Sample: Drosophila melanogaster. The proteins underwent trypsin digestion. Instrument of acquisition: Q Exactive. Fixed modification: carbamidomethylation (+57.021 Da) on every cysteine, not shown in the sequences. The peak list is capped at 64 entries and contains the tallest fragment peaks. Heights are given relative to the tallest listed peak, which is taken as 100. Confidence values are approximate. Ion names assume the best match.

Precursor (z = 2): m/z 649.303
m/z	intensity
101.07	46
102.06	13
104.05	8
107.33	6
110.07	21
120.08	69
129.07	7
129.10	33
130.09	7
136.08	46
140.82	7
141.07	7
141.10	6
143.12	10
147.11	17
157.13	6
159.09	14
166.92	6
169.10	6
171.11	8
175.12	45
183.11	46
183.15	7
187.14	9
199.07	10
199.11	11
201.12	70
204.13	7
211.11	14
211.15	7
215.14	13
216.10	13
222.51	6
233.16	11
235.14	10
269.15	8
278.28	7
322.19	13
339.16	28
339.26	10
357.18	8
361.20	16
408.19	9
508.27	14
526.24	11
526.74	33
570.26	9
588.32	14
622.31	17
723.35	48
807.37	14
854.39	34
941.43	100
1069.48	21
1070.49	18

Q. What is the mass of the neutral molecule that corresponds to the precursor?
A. From (m/z − 1.00728) × 2 we get 1296.591 Da.

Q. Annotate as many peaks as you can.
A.
175.12  y1
361.20  y2
508.27  y3
622.31  y4
723.35  y5
854.39  y6
941.43  y7
1069.48  y8
357.18  b3
526.24  y8-H2O++
526.74  y8-NH3++
211.11  b2-H2O
339.16  b3-H2O
102.06  a1
201.12  a2
216.10  int QS
101.07  imm(Q)
104.05  imm(M)
120.08  imm(F)
159.09  imm(W)

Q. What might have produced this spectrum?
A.
1. EVQSMTNFWR, 99%

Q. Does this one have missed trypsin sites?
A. Missed sites: 0.

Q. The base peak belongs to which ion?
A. Peak m/z 941.43 -> y7: the last 7 residues (SMTNFWR), charge 1+.

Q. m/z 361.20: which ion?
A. Ion y2 is the peak at m/z 361.20: the last 2 residues (WR), charge 1+.

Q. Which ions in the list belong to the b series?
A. b3.